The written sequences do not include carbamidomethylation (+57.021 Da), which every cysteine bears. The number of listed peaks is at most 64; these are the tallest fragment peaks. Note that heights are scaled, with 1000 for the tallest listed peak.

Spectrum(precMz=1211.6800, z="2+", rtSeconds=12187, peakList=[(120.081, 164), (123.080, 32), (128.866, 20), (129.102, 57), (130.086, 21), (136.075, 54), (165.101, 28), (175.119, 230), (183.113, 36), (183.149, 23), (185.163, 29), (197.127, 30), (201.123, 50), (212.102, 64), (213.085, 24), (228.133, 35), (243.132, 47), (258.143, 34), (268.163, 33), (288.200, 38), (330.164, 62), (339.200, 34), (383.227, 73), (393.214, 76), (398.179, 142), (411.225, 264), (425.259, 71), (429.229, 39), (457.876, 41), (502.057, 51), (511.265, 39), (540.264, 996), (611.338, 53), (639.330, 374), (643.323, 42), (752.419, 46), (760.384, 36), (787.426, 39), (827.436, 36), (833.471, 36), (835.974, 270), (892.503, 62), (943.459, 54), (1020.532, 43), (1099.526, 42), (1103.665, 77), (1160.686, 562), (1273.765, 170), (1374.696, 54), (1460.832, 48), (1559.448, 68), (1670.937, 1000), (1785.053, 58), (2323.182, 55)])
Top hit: [Gln->pyro-Glu]-QVSLEVIPNWLGPLQNLLHIR 0.99
Formula: C113H180N30O29; Calculated mass: 2421.3532 Da; Precursor mass error: -3.2 ppm; Backbone bonds with an ion: 10 of 20; Organism: Homo sapiens; Residues the ladder does not order: Q1-L4, P8-W10, P13-L18
Interpreted peaks: y1 at 175.119, y2 at 288.200, y3 at 425.259, y9 at 1103.665, y10 at 1160.686, y11 at 1273.765, y14 at 1670.937, y14++ at 835.974, b4 at 411.225, b5 at 540.264, b6 at 639.330, b7 at 752.419, b4-H2O at 393.214, a2 at 183.113, a4 at 383.227, a6 at 611.338, internal SL at 201.123, internal PN at 212.102, internal NL at 228.133, internal LE at 243.132, internal LGP at 268.163, internal SLE at 330.164, internal PLQ at 339.200, internal PNW at 398.179, internal VSLE at 429.229, internal IPNW at 511.265

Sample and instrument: This sample is of Homo sapiens origin. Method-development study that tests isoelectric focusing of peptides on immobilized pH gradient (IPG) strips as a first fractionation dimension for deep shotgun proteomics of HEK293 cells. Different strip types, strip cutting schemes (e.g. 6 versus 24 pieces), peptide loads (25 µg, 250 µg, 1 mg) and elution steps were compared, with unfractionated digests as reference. Experimental condition: run type: fraction series; strain: HEK293; material: cells; dose: 1 mg peptide; fraction: 03. The protease here was trypsin. The data were collected using HCD fragmentation.